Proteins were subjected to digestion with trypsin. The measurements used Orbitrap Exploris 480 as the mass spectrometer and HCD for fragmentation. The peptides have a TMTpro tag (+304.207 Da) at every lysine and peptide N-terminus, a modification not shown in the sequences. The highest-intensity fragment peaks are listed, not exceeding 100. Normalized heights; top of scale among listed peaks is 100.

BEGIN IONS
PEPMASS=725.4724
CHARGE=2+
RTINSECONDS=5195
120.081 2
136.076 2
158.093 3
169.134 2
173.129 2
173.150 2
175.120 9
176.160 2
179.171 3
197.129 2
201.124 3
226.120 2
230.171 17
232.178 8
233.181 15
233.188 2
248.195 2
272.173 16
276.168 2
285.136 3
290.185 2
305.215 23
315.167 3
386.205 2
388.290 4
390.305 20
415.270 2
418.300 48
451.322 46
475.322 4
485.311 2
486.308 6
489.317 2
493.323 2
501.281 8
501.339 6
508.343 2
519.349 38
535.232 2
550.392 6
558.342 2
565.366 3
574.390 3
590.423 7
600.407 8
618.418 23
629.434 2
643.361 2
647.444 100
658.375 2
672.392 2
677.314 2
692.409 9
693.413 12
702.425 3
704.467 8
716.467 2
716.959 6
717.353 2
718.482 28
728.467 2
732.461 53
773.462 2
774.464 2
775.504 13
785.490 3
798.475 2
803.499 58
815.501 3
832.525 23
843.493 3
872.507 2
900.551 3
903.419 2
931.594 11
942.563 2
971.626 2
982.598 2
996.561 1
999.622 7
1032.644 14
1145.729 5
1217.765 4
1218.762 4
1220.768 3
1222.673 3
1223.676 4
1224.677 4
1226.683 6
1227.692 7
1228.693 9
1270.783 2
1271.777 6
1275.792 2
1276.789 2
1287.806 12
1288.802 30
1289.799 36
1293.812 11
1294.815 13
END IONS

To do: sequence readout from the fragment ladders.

Neutral mass 1448.930 Da (precursor m/z 725.4724, 2+).

From the C-terminus, the y series, with water plus one proton (19.018) as its origin:
y1 451.322: +432.304 = K(+304.21)
y2 550.392: +99.070 = V
y3 647.444: +97.052 = P
y4 718.482: +71.038 = A
y5 832.525: +114.043 = N
y6 931.594: +99.069 = V
y7 1032.644: +101.050 = T
The last y ion falls 417.29 short of MH+, which corresponds to L/I with the terminal +304.21

Beginning at a proton (1.007), read the b ions from the N-terminus:
b1 418.300: +417.293 = L/I with the terminal +304.21
b2 519.349: +101.049 = T
b3 618.418: +99.069 = V
b4 732.461: +114.043 = N
b5 803.499: +71.038 = A
b6 900.551: +97.052 = P
b7 999.622: +99.071 = V
Interval from the last b ion to the full peptide (MH+ less H2O): 432.30 = K(+304.21)

For the matched peptide, LTVNAPVK, the calculated mass is 1448.921 Da. The mass differences alone cannot distinguish L from I.

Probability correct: 0.99
Fragment annotation: 169.134 = int(PV-CO); 173.129 = int(TV-CO); 197.129 = int(PV); 201.124 = int(TV); 305.215 = intact tag; 315.167 = int(TVN); 386.205 = int(TVNA); 390.305 = a1+; 418.300 = b1+; 451.322 = y1+; 501.339 = b2-H2O+; 519.349 = b2+; 550.392 = y2+; 590.423 = a3+; 600.407 = b3-H2O+; 618.418 = b3+; 629.434 = y3-H2O+; 647.444 = y3+; 704.467 = a4+; 716.467 = p-H2O++; 716.959 = p-NH3++; 718.482 = y4+; 732.461 = b4+; 775.504 = a5+; 785.490 = b5-H2O+; 803.499 = b5+; 815.501 = y5-NH3+; 832.525 = y5+; 900.551 = b6+; 931.594 = y6+; 971.626 = a7+; 982.598 = b7-NH3+; 999.622 = b7+; 1032.644 = y7+